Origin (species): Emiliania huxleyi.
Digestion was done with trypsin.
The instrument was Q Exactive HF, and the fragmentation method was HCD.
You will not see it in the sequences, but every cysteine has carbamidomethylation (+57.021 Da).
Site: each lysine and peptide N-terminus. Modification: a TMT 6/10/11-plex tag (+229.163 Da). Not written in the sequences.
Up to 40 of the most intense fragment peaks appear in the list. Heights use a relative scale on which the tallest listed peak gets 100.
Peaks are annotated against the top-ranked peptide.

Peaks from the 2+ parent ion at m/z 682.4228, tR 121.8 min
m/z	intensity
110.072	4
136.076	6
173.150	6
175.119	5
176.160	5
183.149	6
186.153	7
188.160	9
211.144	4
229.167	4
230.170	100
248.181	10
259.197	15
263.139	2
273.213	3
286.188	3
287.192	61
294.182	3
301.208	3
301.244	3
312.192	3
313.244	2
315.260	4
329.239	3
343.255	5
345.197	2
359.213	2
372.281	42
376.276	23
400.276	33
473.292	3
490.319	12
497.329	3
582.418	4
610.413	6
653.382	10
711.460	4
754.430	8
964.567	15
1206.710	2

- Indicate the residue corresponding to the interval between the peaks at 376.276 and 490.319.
  Gap 114.043: asparagine (N), residue mass 114.043.

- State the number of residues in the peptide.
  Peptide length = 8 residues.

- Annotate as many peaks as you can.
  y1: 376.276
y2: 490.319
y3: 653.382
y4: 754.430
y6: 964.567
b1: 287.192
b2: 400.276
b3: 497.329
b4: 610.413
b5: 711.460
y2-NH3: 473.292
a1: 259.197
a2: 372.281
a4: 582.418
int(LP-CO): 183.149
int(LP): 211.144
int(PLT-H2O): 294.182
int(PLT): 312.192
imm(Y): 136.076
whole tag: 230.170

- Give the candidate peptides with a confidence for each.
  GLPLTYNK (0.99)